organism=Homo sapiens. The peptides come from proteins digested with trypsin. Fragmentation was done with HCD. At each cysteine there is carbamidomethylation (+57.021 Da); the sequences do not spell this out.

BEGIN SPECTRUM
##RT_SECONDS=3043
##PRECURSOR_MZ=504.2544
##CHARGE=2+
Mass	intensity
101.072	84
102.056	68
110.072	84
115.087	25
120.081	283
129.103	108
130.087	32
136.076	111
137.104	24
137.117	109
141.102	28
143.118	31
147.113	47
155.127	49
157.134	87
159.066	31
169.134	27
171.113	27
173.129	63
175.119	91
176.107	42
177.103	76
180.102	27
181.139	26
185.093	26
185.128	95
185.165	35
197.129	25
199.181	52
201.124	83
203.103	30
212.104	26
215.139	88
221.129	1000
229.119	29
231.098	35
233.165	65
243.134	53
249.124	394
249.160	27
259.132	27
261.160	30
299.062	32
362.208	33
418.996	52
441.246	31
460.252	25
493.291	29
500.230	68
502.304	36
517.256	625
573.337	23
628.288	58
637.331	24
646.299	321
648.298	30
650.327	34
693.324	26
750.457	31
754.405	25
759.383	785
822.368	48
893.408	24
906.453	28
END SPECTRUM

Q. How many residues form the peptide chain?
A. Peptide length = 8 residues.

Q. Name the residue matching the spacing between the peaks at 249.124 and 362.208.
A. Measured gap 113.084 versus residue mass 113.084: a match to leucine or isoleucine (L/I).

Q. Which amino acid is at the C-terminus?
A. R, that is, arginine.

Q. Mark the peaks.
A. a2 = 221.129 | y6 = 759.383 | y4 = 517.256 | b2 = 249.124 | y5 = 646.299 | imm F = 120.081 | y1 = 175.119 | IQ(deam)-28 internal = 215.139 | y4-17 = 500.230 | FI-28 internal = 233.165 | IQ(deam) internal = 243.134 | b3 = 362.208 | FI internal = 261.160 | y7 = 906.453 | y4^2 = 259.132 | PN internal = 212.104

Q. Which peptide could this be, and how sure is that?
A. TFIQ(deam)PNMR
P(correct): 99%

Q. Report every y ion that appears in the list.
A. y1, y4, y5, y6 and y7.

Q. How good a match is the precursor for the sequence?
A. Calc. m/z 504.2526, error +3.6 ppm.

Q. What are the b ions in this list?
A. b2 and b3.